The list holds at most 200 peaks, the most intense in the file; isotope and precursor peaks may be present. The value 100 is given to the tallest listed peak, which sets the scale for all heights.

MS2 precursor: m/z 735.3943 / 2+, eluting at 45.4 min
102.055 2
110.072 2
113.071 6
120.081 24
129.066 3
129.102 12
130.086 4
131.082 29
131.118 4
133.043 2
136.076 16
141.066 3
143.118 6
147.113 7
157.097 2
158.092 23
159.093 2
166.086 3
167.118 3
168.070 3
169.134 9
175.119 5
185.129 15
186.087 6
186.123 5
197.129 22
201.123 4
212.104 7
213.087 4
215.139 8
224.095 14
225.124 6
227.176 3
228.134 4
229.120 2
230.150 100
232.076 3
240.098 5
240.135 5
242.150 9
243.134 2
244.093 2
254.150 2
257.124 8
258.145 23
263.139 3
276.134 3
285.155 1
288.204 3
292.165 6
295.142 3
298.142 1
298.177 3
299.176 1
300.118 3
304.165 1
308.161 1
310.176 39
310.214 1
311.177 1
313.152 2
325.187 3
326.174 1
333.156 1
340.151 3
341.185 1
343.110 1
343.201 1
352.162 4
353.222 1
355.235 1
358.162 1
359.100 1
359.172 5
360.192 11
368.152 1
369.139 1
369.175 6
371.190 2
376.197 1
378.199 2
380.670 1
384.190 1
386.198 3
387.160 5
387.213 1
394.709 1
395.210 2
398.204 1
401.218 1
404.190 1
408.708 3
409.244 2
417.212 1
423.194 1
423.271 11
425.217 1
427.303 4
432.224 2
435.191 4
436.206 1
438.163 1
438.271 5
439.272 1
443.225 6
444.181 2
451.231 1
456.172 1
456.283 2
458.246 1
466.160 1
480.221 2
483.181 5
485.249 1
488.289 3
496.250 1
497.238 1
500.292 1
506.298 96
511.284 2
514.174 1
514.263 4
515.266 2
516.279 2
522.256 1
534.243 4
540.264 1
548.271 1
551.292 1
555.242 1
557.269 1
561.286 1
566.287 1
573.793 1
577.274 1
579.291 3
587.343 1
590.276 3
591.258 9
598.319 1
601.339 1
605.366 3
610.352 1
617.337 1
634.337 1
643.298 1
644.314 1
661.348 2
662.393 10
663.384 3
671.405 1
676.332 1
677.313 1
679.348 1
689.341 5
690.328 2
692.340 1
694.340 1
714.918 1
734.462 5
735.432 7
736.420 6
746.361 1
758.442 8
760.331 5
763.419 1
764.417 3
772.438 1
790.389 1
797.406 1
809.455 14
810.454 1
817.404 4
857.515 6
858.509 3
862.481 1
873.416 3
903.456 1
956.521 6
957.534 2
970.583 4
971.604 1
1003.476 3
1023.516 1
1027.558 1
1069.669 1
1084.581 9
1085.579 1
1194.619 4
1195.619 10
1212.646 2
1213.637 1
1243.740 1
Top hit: [Carbamidomethyl]-TVQGAFFGVPVYK - 70%
Marked peaks: 120.081 (Imm-F) | 129.066 (internal GA) | 129.102 (y1-H2O) | 130.086 (y1-NH3) | 131.082 (a1) | 136.076 (Imm-Y) | 147.113 (y1) | 157.097 (internal GV) | 158.092 (internal QG-CO) | 169.134 (internal VP-CO) | 186.087 (internal QG) | 197.129 (internal VP) | 228.134 (internal VQ) | 230.150 (a2) | 240.135 (b2-H2O) | 254.150 (internal GVP) | 257.124 (internal QGA) | 258.145 (b2) | 263.139 (internal VY) | 276.134 (internal GAF) | 285.155 (internal VQG) | 292.165 (y2-H2O) | 295.142 (internal FF) | 304.165 (internal FGV) | 310.176 (y2) | 311.177 (y2 13C) | 360.192 (internal PVY) | 369.175 (b3-NH3) | 401.218 (internal FGVP) | 404.190 (internal QGAF) | 409.244 (y3) | 425.217 (b4-H2O) | 443.225 (b4) | 451.231 (internal FFGV) | 488.289 (y4-H2O) | 496.250 (b5-H2O) | 497.238 (b5-NH3) | 506.298 (y4) | 514.263 (b5) | 515.266 (b5 13C) | 605.366 (y5) | 662.393 (y6) | 790.389 (b7-H2O) | 809.455 (y7) | 810.454 (y7 13C) | 956.521 (y8) | 1027.558 (y9) | 1084.581 (y10) | 1085.579 (y10 13C) | 1195.619 (y11-NH3) | 1212.646 (y11)

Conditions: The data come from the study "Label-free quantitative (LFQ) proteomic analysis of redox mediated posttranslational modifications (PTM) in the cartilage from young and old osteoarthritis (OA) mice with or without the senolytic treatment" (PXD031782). The sample was taken from Mus musculus. Sample details: strain: C57BL/6; material: knee joint cartilage; health: osteoarthritis (anterior cruciate ligament transection). Cleaved with trypsin. What were the spectra measured on? Q Exactive HF.